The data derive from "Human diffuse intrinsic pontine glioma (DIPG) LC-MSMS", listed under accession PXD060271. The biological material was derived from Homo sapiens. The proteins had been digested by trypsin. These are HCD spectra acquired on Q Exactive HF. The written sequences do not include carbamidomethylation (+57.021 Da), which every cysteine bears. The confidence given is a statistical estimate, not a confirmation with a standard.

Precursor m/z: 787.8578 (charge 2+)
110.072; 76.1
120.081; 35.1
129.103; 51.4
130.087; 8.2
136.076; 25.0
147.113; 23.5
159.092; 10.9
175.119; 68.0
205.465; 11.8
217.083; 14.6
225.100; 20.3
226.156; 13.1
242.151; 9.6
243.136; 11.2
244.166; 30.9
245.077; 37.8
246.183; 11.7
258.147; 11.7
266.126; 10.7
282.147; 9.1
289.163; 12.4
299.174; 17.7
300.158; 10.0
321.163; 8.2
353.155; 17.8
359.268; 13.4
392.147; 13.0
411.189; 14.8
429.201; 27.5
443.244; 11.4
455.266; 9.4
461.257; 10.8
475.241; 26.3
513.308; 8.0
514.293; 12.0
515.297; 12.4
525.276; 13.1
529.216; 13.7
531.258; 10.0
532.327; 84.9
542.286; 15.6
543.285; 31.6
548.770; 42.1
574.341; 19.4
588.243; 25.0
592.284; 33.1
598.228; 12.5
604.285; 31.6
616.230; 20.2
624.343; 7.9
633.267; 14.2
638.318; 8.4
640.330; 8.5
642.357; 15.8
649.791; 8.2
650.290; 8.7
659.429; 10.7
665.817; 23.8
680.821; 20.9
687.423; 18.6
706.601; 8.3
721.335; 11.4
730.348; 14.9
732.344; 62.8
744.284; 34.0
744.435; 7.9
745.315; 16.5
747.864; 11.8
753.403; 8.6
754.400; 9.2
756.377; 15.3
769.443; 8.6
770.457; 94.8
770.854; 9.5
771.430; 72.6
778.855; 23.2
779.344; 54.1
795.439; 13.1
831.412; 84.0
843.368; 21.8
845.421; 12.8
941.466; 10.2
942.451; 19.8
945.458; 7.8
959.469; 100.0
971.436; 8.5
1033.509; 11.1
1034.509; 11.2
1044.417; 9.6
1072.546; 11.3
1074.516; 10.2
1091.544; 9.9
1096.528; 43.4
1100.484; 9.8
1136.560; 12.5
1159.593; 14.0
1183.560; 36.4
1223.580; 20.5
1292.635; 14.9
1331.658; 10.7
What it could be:
* DEFSHQVQEWNR, very high
PTMs: none
Chemical formula: C68H95N21O23
Share of listed intensity explained: 47%
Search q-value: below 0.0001
Source protein: Transcription elongation factor SPT6 (SUPT6H, Q7KZ85)
Residues: 696-707
Precursor neutral mass: 1573.701 Da
Order taken from the database: none
Fragment assignments: 175.119 is y1; 289.163 is y2; 475.241 is y3; 604.285 is y4; 732.344 is y5; 831.412 is y6; 959.469 is y7; 1096.528 is y8; 548.770 is y8²⁺; 1183.560 is y9; 592.284 is y9²⁺; 665.817 is y10²⁺; 730.348 is y11²⁺; 245.077 is b2; 392.147 is b3; 616.230 is b5; 843.368 is b7; 971.436 is b8; 941.466 is y7-H2O; 942.451 is y7-NH3; 721.335 is y11-H2O²⁺; 598.228 is b5-H2O; 217.083 is a2; 588.243 is a5; 778.855 is precursor-H2O²⁺; 779.344 is precursor-NH3²⁺; 225.100 is int SH; 266.126 is int HQ; 353.155 is int SHQ; 110.072 is immonium H; 120.081 is immonium F; 159.092 is immonium W